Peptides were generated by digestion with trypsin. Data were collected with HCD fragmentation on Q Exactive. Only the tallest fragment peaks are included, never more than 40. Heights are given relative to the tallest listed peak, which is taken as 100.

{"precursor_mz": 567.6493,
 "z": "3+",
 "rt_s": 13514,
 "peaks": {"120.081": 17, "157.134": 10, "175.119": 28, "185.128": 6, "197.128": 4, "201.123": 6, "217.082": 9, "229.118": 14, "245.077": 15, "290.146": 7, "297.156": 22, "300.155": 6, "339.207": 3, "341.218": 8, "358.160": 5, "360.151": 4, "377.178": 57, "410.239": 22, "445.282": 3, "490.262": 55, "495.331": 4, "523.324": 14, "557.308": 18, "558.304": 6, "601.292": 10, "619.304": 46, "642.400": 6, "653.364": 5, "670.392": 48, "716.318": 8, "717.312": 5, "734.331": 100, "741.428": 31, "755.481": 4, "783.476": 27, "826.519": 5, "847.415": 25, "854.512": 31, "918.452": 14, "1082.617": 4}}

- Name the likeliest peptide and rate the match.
  * IPAQLFLALDELSDR | 90%

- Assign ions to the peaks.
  {"immonium F": 120.081, "int(LA-CO)": 157.134, "y1+": 175.119, "int(LA)": 185.128, "int(LS)": 201.123, "int(DE-CO)": 217.082, "int(LD)": 229.118, "int(DE)": 245.077, "y2+": 290.146, "int(PAQ)": 297.156, "int(ALD)": 300.155, "int(LDE)": 358.160, "y3-NH3+": 360.151, "y3+": 377.178, "b4+": 410.239, "int(LFLA)": 445.282, "y4+": 490.262, "a5+": 495.331, "b5+": 523.324, "int(PAQLF)": 557.308, "y5-H2O+": 601.292, "y5+": 619.304, "a6+": 642.400, "b6-NH3+": 653.364, "b6+": 670.392, "y6-H2O+": 716.318, "y6+": 734.331, "a7+": 755.481, "b7+": 783.476, "a8+": 826.519, "y7+": 847.415, "b8+": 854.512, "y8+": 918.452, "b10+": 1082.617}

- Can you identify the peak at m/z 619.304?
  Peak at m/z 619.304, assigned y5+: the last 5 residues (ELSDR), charge 1+.

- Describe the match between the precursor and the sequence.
  m/z calculated: 567.6454. Resulting error: +6.8 ppm.